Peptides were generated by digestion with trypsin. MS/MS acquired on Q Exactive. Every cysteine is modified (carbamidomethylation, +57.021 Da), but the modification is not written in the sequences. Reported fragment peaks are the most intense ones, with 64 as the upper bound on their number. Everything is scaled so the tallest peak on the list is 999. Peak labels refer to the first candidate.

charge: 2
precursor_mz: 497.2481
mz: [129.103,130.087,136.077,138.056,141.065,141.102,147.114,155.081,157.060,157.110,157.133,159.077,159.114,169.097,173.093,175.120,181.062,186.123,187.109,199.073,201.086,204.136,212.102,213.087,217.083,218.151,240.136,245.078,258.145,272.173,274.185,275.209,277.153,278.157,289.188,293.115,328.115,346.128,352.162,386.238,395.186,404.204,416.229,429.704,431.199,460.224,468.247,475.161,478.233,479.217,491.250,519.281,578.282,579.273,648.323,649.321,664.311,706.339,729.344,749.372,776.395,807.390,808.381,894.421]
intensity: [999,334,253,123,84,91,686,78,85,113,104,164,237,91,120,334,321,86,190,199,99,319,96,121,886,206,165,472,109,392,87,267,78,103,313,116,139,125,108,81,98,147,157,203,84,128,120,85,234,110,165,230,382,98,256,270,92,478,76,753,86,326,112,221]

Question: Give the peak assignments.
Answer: y(1)-H2O+ at 129.103, y(1)-NH3+ at 130.087, y(1)+ at 147.114, a(2)+ at 159.114, b(2)-H2O+ at 169.097, b(2)+ at 187.109, y(2)+ at 218.151, y(3)+ at 289.188, y(5)+ at 491.250, y(6)+ at 578.282, y(7)+ at 649.321, y(8)+ at 706.339, y(9)+ at 807.390, y(10)+ at 894.421

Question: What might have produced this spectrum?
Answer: VSTGASSN[Deamidated]AAK (almost certain)

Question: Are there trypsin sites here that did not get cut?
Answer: There are none.